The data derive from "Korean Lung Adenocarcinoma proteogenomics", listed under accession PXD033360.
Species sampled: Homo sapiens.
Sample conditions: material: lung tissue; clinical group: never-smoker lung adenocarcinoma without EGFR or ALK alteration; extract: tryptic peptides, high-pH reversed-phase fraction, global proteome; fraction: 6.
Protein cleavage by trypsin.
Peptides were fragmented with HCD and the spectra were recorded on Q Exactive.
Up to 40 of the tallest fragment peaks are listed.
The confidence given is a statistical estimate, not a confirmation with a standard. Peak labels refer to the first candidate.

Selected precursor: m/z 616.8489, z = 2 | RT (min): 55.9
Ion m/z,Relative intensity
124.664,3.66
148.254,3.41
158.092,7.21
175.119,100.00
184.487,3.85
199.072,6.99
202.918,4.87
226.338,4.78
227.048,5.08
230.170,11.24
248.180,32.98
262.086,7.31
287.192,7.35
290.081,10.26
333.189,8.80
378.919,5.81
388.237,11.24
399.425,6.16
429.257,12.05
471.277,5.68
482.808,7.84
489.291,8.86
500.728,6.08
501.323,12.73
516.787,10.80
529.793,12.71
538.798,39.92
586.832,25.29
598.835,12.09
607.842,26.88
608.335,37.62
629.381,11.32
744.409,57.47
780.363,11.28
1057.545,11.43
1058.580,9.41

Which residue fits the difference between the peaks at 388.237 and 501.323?
The residue mass of leucine or isoleucine (L/I) is 113.084, which matches the gap of 113.086.

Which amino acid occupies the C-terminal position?
R, arginine.

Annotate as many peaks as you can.
158.092 [y1-NH3], 175.119 [y1], 230.170 [intact tag], 287.192 [b1], 388.237 [b2], 471.277 [y4-H2O], 489.291 [y4], 501.323 [b3], 529.793 [b8 2+], 607.842 [precursor-H2O 2+], 608.335 [precursor-NH3 2+], 629.381 [b4], 744.409 [b5], 1058.580 [b8]

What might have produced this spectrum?
(+229.16)-GTLQDGTRR, 0.95

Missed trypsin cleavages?
n = 1; after R8.

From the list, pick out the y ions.
y1 and y4.